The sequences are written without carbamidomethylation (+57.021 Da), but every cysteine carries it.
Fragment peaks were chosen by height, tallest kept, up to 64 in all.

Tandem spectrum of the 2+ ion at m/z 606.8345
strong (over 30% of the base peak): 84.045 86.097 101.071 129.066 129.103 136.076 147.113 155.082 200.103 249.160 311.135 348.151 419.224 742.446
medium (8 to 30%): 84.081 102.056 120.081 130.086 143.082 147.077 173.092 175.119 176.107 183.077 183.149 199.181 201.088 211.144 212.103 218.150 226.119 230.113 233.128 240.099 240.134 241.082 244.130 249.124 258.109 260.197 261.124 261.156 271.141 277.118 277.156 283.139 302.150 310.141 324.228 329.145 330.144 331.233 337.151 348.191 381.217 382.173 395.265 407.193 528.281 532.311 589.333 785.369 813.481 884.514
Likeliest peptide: EAQAAPLIASNK
P(correct): 99%
Modified residues: none
Calculated mass: 1211.6510 Da
Error: +2.8 ppm
Explained intensity: 52%
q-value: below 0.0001
Peak labels: 147.113 [y1+]; 261.156 [y2+]; 348.191 [y3+]; 419.224 [y4+]; 532.311 [y5+]; 742.446 [y7+]; 813.481 [y8+]; 884.514 [y9+]; 201.088 [b2+]; 329.145 [b3+]; 129.103 [y1-H2O+]; 130.086 [y1-NH3+]; 244.130 [y2-NH3+]; 183.077 [b2-H2O+]; 311.135 [b3-H2O+]; 382.173 [b4-H2O+]; 102.056 [a1+]; 173.092 [a2+]; 240.134 [int(AAP)]; 271.141 [int(AQA)]; 324.228 [int(PLI)]; 395.265 [int(APLI)]; 84.045 [imm. E-H2O]; 84.081 [imm. K-NH3]; 86.097 [imm. L/I]; 101.071 [imm. Q]

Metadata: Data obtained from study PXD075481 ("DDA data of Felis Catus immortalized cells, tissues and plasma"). Origin (species): Felis catus. Conditions of this sample: material: brain tissue; health: healthy. Proteins were subjected to digestion with trypsin. How were the spectra acquired? On Q Exactive HF, using HCD.